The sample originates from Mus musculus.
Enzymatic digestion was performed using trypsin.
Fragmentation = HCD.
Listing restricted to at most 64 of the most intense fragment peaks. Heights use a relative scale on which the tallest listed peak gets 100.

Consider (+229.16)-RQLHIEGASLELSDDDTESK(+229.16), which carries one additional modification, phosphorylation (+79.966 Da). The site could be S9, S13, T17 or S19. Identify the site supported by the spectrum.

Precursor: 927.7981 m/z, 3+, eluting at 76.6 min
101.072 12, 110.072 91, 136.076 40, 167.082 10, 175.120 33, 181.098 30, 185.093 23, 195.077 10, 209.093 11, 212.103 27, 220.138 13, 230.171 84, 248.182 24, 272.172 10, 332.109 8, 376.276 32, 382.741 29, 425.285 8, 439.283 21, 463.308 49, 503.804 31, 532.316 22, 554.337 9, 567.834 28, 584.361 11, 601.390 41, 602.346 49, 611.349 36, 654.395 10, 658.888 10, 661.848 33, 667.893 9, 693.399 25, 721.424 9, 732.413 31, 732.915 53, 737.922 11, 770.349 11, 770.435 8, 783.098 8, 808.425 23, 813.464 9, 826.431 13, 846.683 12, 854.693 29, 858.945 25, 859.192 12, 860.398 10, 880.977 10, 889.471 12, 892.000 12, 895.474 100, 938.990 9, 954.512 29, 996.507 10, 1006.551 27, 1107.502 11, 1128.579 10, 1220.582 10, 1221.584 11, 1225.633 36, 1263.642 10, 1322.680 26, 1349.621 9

For b9(2+) at 611.349, b10(2+) at 667.893 and b11(2+) at 732.413, S13 gives a match and placement on S9 gives none. Evidence: y4 at 693.399 and y5 at 808.425. Fits S13. Does not fit T17. Fits S13, not S19: y2 at 463.308, y4 at 693.399 and y5 at 808.425. The modification is on S13: (+229.16)-RQLHIEGASLELS(+79.97)DDDTESK(+229.16).

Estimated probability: 99%
Matched peaks:
immonium Q: 101.072
immonium H: 110.072
intact tag: 230.171
internal DDT: 332.109
y1: 376.276
b4(2+): 382.741
b5(2+): 439.283
y2: 463.308
b6(2+): 503.804
b7(2+): 532.316
b8(2+): 567.834
b9-H2O(2+): 602.346
b9(2+): 611.349
b10-H2O(2+): 658.888
b10(2+): 667.893
y4: 693.399
b11(2+): 732.413
b11(2+) M+1: 732.915
y5: 808.425
b14-H3PO4(2+): 880.977
y8-H3PO4: 1107.502
y9-H3PO4: 1220.582
y9-H3PO4 M+1: 1221.584
y10-H3PO4: 1349.621